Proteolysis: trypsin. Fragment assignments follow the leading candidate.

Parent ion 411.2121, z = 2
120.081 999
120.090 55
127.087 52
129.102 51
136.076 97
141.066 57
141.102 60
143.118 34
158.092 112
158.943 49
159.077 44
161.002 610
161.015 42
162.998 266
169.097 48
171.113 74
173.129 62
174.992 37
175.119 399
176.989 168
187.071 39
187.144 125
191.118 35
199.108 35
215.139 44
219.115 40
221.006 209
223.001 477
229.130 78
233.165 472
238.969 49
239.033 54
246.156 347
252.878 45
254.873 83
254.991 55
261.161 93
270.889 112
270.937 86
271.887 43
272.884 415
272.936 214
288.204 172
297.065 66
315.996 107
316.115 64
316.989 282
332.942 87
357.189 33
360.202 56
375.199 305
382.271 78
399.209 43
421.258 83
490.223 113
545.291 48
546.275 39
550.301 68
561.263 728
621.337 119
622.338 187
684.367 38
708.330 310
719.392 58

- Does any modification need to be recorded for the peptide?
  No.

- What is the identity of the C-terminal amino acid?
  It is arginine (R).

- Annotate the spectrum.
  175.119: y1 +R, 246.156: y2 +A, 375.199: y3 +E, 490.223: y4 +D, 561.263: y5 +A, 708.330: y6 +F, 261.161: b2 +LF, 158.092: y1-17, 229.130: y2-17, 357.189: y3-18, 233.165: a2, 159.077: int. AD-28, 187.071: int. AD, 191.118: int. FA-28, 219.115: int. FA, 316.115: int. ADE, 120.081: F immonium

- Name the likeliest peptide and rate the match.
  - LFADEAR [0.99]

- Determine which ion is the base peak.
  The ion F immonium accounts for m/z 120.081: the immonium ion of phenylalanine.

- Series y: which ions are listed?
  y1, y2, y3, y4, y5 and y6.

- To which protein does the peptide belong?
  EF-hand domain-containing protein (PTSG_08984, F2ULV7, Salpingoeca rosetta), residues 72 to 78.